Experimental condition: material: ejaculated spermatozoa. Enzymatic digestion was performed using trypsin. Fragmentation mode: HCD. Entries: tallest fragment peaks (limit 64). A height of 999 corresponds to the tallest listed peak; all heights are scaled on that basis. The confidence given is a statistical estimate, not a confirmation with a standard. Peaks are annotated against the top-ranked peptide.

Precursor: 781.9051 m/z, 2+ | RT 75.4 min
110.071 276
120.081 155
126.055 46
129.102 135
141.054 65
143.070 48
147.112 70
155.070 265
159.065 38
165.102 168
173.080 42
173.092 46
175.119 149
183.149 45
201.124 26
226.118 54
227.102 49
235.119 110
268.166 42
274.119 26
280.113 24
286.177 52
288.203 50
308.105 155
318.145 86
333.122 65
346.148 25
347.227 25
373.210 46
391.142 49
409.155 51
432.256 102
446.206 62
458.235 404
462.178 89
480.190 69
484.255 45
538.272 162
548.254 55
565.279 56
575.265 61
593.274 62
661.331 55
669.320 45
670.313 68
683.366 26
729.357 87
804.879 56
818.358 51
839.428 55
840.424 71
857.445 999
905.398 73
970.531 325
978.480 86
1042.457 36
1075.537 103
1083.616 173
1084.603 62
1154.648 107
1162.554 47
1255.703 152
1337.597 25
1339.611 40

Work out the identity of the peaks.
120.081 [imm F] | 129.102 [y1-H2O+] | 147.112 [y1+] | 173.092 [internal TA] | 268.166 [internal TAL-H2O] | 280.113 [a2+] | 286.177 [internal TAL] | 308.105 [b2+] | 333.122 [internal C(+57.02)TA] | 391.142 [b3-H2O+] | 409.155 [b3+] | 432.256 [y3+] | 446.206 [internal C(+57.02)TAL] | 462.178 [b4-H2O+] | 480.190 [b4+] | 565.279 [a5+] | 575.265 [b5-H2O+] | 593.274 [b5+] | 661.331 [y5+] | 839.428 [y7-H2O+] | 840.424 [y7-NH3+] | 857.445 [y7+] | 970.531 [y8+] | 1083.616 [y9+] | 1154.648 [y10+] | 1255.703 [y11+]

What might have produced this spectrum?
FC(+57.02)TALLPVNDREK
Certainty: near certain, 99%